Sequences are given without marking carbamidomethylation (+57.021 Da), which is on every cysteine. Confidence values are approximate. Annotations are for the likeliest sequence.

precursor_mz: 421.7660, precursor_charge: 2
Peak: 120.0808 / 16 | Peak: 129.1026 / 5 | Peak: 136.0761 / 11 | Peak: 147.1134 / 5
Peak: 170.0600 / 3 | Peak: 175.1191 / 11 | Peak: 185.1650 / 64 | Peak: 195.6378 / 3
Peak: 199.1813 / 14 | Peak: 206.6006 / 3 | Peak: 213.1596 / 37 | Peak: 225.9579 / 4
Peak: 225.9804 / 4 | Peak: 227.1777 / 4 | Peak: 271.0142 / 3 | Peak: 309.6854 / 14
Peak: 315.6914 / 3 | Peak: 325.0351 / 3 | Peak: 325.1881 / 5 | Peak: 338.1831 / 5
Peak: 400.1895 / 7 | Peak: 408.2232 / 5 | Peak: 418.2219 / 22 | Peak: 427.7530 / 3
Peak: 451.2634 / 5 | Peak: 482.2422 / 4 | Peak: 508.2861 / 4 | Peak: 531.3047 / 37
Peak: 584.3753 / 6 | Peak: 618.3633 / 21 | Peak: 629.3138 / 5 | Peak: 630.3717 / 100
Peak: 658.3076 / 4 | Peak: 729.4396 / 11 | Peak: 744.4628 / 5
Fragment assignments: 175.12 = y1, 418.22 = y3, 531.30 = y4, 630.37 = y5, 315.69 = y5++, 729.44 = y6, 213.16 = b2, 185.17 = a2
Best candidate: LVVLGWR
Estimated confidence: fairly confident, 95%
PTMs: none | Chemical formula: C41H67N11O8 | Theoretical neutral mass: 841.5174 Da | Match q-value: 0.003 | Neutral mass: 841.517 Da | Order not fixed by the main ion series: G5-W6

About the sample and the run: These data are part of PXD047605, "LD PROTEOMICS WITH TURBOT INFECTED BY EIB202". Biological source: Scophthalmus maximus. Sample conditions: material: liver lipid droplets; time: 48 hours post-injection; treatment: PBS injection (control). For digestion, trypsin was used. The measurements used Q Exactive HF as the mass spectrometer and HCD for fragmentation.